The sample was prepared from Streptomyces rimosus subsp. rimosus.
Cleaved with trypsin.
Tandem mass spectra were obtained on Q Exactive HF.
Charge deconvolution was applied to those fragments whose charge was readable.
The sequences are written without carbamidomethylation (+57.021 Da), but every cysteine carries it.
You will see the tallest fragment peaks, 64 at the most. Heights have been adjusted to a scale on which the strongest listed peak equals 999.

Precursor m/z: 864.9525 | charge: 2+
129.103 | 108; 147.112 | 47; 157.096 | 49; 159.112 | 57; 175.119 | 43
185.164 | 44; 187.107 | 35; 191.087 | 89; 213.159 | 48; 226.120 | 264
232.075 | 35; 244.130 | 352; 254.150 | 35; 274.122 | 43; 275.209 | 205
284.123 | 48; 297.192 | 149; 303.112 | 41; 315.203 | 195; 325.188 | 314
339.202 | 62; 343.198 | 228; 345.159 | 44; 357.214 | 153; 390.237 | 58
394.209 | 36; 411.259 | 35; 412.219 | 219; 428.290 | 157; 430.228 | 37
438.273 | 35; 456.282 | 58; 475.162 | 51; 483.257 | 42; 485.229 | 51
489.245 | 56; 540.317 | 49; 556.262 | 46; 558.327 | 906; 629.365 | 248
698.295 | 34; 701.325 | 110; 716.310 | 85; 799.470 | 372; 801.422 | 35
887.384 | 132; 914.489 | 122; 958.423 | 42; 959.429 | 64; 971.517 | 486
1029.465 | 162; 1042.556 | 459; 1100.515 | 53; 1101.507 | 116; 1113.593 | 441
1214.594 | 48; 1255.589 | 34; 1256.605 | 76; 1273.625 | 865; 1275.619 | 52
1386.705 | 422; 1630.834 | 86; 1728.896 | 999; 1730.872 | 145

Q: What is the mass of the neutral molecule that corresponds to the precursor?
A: Computed: 1727.890 Da. Method: (m/z − 1.00728) × 2.

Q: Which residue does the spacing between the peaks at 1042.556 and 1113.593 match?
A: It works out to 71.037, which fits alanine (A) (residue mass 71.037).

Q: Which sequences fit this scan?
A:
1. VGSVICAAGDGLAPADKK | 99%

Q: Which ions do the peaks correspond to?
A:
m/z 1728.896: precursor
m/z 558.327: y5
m/z 1273.625: y13
m/z 971.517: y10
m/z 1042.556: y11
m/z 1113.593: y12
m/z 1386.705: y14
m/z 799.470: y8
m/z 244.130: b3
m/z 325.188: b4-H2O
m/z 226.120: b3-H2O
m/z 629.365: y6
m/z 343.198: b4
m/z 412.219: int PADK
m/z 275.209: y2
m/z 315.203: a4
m/z 428.290: a5
m/z 357.214: int GSVI
m/z 914.489: y9
m/z 129.103: a2
m/z 1256.605: y13-NH3
m/z 339.202: int GLAP
m/z 390.237: y3
m/z 456.282: b5
m/z 159.112: int SV-CO
m/z 540.317: y5-H2O
m/z 157.096: b2
m/z 284.123: int PAD
m/z 213.159: int VI
m/z 147.112: y1
m/z 185.164: int VI-CO
m/z 345.159: int ICA
m/z 274.122: int IC
m/z 303.112: int CAA
m/z 438.273: b5-H2O
m/z 232.075: int CA
m/z 187.107: int SV

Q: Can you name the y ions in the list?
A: y1, y2, y3, y5, y6, y8, y9, y10, y11, y12, y13 and y14.

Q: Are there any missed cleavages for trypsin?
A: After K17; 1 in total.

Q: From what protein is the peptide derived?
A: Pyrimidine-nucleoside phosphorylase (pdp, A0ABY3YZG9), residues 146 to 163.